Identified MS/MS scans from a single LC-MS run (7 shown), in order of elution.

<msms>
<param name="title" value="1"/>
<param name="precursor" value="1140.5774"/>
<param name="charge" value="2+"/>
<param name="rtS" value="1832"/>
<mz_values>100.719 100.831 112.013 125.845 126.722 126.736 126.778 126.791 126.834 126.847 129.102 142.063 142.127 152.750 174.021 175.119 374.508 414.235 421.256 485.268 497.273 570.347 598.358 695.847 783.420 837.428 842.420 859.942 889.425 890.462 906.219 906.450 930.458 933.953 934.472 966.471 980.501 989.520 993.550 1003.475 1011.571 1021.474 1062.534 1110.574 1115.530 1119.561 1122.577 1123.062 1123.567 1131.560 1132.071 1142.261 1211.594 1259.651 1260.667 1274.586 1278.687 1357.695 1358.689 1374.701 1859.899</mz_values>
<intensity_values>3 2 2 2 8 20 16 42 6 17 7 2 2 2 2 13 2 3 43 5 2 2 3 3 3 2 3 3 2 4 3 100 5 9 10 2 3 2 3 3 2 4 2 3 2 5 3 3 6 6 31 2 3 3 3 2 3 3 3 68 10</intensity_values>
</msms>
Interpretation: GVKEAIYEVNRDPAMADVFR - 99%
Precursor error: +1.5 ppm; Backbone bonds with an ion: 11 of 19; Neutral mass: 2279.140 Da
Labelled peaks: y1 +R 175.119 | y3 +VF 421.256 | y8 906.450 | y9 +D 1021.474 | y12^2 +VNR 695.847 | y16^2 933.953 | y18^2 +KE 1062.534 | b4 414.235 | b5 +A 485.268 | b6 +I 598.358 | b8 +YE 890.462 | b9 +V 989.520 | b11 +NR 1259.651 | b12 +D 1374.701 | b15^2 +PAM 837.428 | b17 +AD 1859.899 | b17^2 930.458 | y8-17 889.425 | y9-18 1003.475 | y11-17 1274.586 | b12-17 1357.695 | a2 129.102 | precursor-18^2 1131.560 | precursor-17^2 1132.071 | b12-17 isotope 1358.689

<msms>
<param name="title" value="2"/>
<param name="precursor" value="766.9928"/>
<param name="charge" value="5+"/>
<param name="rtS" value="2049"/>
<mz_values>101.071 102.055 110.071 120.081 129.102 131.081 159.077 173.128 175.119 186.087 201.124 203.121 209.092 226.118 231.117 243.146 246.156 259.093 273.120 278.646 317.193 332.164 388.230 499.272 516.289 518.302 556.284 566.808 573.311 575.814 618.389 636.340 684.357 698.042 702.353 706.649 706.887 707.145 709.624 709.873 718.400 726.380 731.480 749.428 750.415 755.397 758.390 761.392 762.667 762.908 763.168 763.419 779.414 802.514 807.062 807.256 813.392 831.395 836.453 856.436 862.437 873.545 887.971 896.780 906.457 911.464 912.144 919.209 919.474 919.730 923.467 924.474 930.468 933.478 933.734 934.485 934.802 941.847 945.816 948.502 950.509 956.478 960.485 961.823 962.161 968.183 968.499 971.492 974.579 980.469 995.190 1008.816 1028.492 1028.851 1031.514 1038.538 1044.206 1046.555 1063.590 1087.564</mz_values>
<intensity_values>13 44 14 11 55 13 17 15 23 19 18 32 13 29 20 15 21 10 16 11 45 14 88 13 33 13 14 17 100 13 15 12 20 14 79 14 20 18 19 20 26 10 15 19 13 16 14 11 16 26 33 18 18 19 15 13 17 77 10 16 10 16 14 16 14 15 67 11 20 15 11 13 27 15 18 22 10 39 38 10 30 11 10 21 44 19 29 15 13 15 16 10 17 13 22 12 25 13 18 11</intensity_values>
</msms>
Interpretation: TGNLLHLSGGISVNGDDKYFGKVGQELTVEEGQAAAR - 85%; or TGNLLHLSGGISVNGEDKYFGKVGQDLTVEEGQAAAR - 10%
The fragments do not clearly separate these candidates.
Precursor error: +1.1 ppm; Backbone bonds with an ion: 17 of 36; Neutral mass: 3829.928 Da
Labelled peaks under the best match: y1 +R 175.119 | y2 +A 246.156 | y3 +A 317.193 | y4 +A 388.230 | y5 +Q 516.289 | y6 +G 573.311 | y7 +E 702.353 | y8 +E 831.395 | y9 +V 930.468 | y10 +T 1031.514 | b2 +TG 159.077 | b3 +N 273.120 | b7 749.428 | b10 +SGG 950.509 | b11 +I 1063.590 | b12^2 +S 575.814 | b19^2 971.492 | y6-17 556.284 | y6-17^2 278.646 | y8-18 813.392 | b10-17 933.478 | b11-17 1046.555 | b12-18^2 566.808 | a2 131.081 | immonium Q 101.071 | immonium E 102.055 | immonium H 110.071 | immonium F 120.081

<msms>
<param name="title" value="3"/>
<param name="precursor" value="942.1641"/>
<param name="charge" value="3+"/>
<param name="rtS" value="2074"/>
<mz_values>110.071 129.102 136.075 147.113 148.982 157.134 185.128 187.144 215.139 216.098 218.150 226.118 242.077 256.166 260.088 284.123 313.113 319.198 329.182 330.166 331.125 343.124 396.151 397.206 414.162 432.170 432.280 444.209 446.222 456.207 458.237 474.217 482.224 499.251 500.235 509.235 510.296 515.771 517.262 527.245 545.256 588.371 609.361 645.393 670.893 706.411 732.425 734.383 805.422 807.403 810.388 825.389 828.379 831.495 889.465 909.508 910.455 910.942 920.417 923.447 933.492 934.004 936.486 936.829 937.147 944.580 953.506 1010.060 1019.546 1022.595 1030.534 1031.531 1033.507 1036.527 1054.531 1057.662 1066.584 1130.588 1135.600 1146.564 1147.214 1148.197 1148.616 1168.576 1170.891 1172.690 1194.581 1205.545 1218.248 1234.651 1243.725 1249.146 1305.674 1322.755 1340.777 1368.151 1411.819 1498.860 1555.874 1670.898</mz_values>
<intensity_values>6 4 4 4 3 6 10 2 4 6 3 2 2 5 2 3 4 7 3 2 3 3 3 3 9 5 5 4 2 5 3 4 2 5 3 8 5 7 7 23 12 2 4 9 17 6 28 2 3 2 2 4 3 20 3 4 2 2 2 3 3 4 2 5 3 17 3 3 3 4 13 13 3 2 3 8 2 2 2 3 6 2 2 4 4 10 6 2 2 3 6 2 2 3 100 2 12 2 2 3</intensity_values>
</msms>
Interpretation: TNLDSYILKAEVSGVSQGASKGEMVLK - 90%
Precursor error: +0.6 ppm; Backbone bonds with an ion: 6 of 26; Neutral mass: 2823.470 Da
Labelled peaks: y1 +K 147.113 | y10 1019.546 | y12 +SQ 1234.651 | b2 +TN 216.098 | b3 +L 329.182 | b4 +D 444.209 | y1-18 129.102 | y11-17 1130.588 | b9-17 1031.531 | precursor-17^3 936.486 | immonium Y 136.075
Probably co-isolated: LTDGSAPADLLVSGGVITAK (2+, m/z 943.02): b2 215.139 | y2 218.150 | y3 319.198 | b3 330.166 | y4 432.280 | b5 474.217 | b6 545.256 | y6 588.371 | y7 645.393 | y8 732.425 | b9 828.379 | y9 831.495 | y10 944.580 | y11 1057.662 | y12 1172.690 | y13 1243.725 | y14 1340.777 | y15 1411.819 | y17 1555.874 | y18 1670.898

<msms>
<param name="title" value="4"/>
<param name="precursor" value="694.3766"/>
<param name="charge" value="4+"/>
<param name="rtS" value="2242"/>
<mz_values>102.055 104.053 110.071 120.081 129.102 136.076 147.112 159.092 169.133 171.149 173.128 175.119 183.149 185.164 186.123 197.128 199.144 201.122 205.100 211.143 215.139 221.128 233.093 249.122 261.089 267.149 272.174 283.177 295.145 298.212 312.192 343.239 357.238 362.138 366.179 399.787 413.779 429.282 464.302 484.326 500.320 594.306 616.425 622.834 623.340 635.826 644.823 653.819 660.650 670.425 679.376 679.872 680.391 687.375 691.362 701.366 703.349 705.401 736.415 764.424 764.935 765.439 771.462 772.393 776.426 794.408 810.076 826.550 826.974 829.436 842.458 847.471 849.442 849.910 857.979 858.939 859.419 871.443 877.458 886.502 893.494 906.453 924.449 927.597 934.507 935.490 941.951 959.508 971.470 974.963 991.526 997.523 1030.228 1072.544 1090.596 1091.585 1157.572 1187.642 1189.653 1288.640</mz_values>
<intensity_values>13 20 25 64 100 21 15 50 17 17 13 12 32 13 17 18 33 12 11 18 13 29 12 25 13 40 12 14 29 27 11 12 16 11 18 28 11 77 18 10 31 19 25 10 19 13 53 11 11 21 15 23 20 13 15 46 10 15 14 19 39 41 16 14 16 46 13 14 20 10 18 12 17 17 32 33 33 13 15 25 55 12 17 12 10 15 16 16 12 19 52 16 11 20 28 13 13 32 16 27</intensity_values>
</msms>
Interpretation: KLKFVPITMEWLTDGEDTGLAPGKK - 99%
Precursor error: +1.7 ppm; Backbone bonds with an ion: 16 of 24; Neutral mass: 2773.477 Da
Labelled peaks: y1 +K 147.112 | y4 +PGK 429.282 | y5 +A 500.320 | y7 +GL 670.425 | y8 +T 771.462 | y9 +D 886.502 | y11 +GE 1072.544 | y12^2 +D 594.306 | y13 +T 1288.640 | y13^2 644.823 | y14^2 +L 701.366 | y15^2 +W 794.408 | y16^2 +E 858.939 | y17^2 +M 924.449 | y18^2 +T 974.963 | b5 616.425 | b6^2 +P 357.238 | b7 +I 826.550 | b7^2 413.779 | b8 +T 927.597 | b8^2 464.302 | b11^2 +MEW 687.375 | y1-18 129.102 | y10-18 997.523 | y13-18^2 635.826 | y16-18^2 849.910 | internal PGK 283.177 | internal PIT 312.192 | internal TME 362.138 | immonium E 102.055 | immonium M 104.053 | immonium F 120.081 | immonium W 159.092

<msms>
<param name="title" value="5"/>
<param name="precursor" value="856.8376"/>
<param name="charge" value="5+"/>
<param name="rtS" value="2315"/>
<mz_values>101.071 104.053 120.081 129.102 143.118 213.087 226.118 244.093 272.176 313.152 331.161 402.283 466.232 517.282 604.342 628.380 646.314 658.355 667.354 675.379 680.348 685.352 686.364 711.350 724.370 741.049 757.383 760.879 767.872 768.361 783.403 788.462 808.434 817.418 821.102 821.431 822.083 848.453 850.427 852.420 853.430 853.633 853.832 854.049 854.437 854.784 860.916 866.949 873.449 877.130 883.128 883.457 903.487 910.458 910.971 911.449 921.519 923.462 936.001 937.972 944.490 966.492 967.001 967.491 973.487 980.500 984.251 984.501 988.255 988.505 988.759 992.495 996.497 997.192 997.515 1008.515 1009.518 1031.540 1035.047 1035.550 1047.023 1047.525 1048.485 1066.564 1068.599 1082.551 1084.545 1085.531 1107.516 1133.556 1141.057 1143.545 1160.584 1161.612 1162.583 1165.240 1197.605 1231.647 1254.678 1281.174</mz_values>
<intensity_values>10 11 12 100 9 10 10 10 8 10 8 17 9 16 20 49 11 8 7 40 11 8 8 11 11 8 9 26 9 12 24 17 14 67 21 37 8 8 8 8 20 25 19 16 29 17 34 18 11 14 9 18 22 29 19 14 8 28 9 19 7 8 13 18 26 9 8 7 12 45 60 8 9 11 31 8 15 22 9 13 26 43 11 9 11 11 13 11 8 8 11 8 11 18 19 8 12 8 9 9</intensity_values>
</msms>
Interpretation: SDKPGSIITEDLKLHDHLGYQLVSVQDMEQDIASDVRK - 99%
Precursor error: +2.0 ppm; Backbone bonds with an ion: 19 of 37; Neutral mass: 4279.152 Da
Labelled peaks: y3 +VRK 402.283 | y5 +SD 604.342 | y6 +A 675.379 | y7 +I 788.462 | y8 +D 903.487 | y9 +Q 1031.540 | y10 +E 1160.584 | y11^2 +M 646.314 | y13^2 +QD 767.872 | y15^2 +SV 860.916 | y16^2 +V 910.458 | y17^2 +L 967.001 | y20^2 +GYQ 1141.057 | y21^2 +L 1197.605 | b3 +SDK 331.161 | b7 685.352 | b11 1143.545 | b18^3 667.354 | b19^3 +G 686.364 | b21^3 +YQ 783.403 | b22^3 +L 821.102 | b24^3 +VS 883.128 | b27^3 +VQD 997.192 | y1-18 129.102 | y6-17 658.355 | b3-18 313.152 | b16-17^2 866.949 | precursor-17^5 853.430 | immonium Q 101.071 | immonium M 104.053 | b22^3 isotope 821.431 | precursor-17^5 isotope 853.633 | precursor-17^5 2nd isotope 853.832 | b24^3 isotope 883.457

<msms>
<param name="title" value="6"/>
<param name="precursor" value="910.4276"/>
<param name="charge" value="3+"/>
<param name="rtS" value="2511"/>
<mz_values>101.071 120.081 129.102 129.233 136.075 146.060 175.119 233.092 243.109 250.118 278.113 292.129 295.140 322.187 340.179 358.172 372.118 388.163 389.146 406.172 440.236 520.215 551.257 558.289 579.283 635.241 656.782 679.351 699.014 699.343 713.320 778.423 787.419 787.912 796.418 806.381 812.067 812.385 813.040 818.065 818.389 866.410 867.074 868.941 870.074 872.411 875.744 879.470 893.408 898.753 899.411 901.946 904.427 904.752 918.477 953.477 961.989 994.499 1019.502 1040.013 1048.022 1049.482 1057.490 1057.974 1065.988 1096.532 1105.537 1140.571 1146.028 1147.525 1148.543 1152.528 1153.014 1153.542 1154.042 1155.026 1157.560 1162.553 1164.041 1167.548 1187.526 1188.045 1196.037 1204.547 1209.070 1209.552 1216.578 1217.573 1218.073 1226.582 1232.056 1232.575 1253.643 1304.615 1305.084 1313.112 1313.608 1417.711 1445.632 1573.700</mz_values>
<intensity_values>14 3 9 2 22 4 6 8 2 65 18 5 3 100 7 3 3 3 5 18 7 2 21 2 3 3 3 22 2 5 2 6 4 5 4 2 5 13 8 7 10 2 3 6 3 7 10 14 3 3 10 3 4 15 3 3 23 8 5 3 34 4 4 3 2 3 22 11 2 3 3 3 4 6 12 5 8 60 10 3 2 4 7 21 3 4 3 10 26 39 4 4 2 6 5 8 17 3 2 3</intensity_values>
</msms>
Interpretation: NYQNDGDSVYRLFYDTVKGGDFR - 99%
Precursor error: +3.4 ppm; Backbone bonds with an ion: 20 of 22; Neutral mass: 2728.261 Da
Labelled peaks: y1 +R 175.119 | y2 +F 322.187 | y5 +GGD 551.257 | y6 +K 679.351 | y6^2 340.179 | y7 +V 778.423 | y8 +T 879.470 | y8^2 440.236 | y9 +D 994.499 | y10 +Y 1157.560 | y10^2 579.283 | y11 +F 1304.615 | y12 +L 1417.711 | y13^2 +R 787.419 | y14^2 +Y 868.941 | y15^2 +V 918.477 | y16^2 +S 961.989 | y17^2 +D 1019.502 | y18^2 +G 1048.022 | y19^2 +D 1105.537 | y20^2 +N 1162.553 | y21^2 +Q 1226.582 | y22^3 +Y 872.411 | b2 +NY 278.113 | b3 +Q 406.172 | b4 +N 520.215 | b5 +D 635.241 | b11^2 656.782 | b12^2 +L 713.320 | b21^2 1204.547 | y16-17^2 953.477 | y19-18^2 1096.532 | y20-18^2 1153.542 | y20-17^2 1154.042 | y21-18^2 1217.573 | y21-17^2 1218.073 | b3-18 388.163 | b3-17 389.146 | b21-17^2 1196.037 | a2 250.118 | precursor-18^3 904.427 | precursor-17^3 904.752 | internal QN 243.109 | internal YQ 292.129 | internal KGGD 358.172 | immonium Q 101.071 | immonium F 120.081 | immonium Y 136.075

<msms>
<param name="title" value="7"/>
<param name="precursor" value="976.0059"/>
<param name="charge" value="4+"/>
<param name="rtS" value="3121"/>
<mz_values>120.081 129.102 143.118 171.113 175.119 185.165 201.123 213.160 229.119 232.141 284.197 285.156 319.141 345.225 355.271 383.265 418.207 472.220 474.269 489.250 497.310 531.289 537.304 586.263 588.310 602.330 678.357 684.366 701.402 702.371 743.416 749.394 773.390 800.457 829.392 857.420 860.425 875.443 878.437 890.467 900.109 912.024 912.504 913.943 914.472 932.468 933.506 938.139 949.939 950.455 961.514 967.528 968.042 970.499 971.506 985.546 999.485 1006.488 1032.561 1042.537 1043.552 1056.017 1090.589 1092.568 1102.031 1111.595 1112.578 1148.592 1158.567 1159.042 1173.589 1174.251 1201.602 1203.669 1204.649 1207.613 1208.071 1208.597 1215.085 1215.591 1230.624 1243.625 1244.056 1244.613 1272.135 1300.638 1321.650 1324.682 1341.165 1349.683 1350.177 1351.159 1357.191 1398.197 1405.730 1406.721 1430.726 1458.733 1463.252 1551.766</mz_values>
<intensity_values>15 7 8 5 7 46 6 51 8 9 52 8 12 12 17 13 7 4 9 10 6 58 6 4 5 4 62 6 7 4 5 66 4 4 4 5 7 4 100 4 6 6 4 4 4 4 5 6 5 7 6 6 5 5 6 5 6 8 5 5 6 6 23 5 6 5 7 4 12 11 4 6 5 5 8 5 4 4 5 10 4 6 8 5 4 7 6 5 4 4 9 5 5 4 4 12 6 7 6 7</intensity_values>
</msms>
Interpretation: IVAVNGFVNAGPDFYDHPKVLNGASDLLVEAFGEIGR - 99%
Precursor error: +2.5 ppm; Backbone bonds with an ion: 18 of 36; Neutral mass: 3899.994 Da
Labelled peaks: y1 +R 175.119 | y2 +G 232.141 | y3 +I 345.225 | y4 +E 474.269 | y5 +G 531.289 | y6 +F 678.357 | y7 +A 749.394 | y8 +E 878.437 | y10 +LV 1090.589 | y11 +L 1203.669 | y13 +SD 1405.730 | y21^2 1111.595 | y27^2 1458.733 | y33^3 1173.589 | b2 +IV 213.160 | b3 +A 284.197 | b4 +V 383.265 | b5 +N 497.310 | b7 +GF 701.402 | b10 +VNA 985.546 | b26^3 900.109 | y8-18 860.425 | b6-17 537.304 | b7-17 684.366 | b10-18 967.528 | b26-17^2 1341.165 | a2 185.165 | a4 355.271 | precursor-18^4 971.506 | internal VA-28 143.118 | internal VA 171.113 | internal DL-28 201.123 | internal DL 229.119 | internal AVN 285.156 | internal NGF 319.141 | internal VNGF 418.207 | immonium F 120.081

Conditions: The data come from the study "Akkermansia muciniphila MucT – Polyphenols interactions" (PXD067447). Sample source (organism): Akkermansia muciniphila ATCC BAA-835. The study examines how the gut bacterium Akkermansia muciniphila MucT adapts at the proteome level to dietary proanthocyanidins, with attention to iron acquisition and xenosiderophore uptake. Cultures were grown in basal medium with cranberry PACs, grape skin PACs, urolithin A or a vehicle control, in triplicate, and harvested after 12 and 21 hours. The sample: strain: MucT (ATCC BAA-835); material: cells; medium: basal medium; treatment: vehicle control; time: 12 h. Proteins were cut into peptides with trypsin. Mass spectrometer: Orbitrap Exploris 480. Fragmentation method: HCD.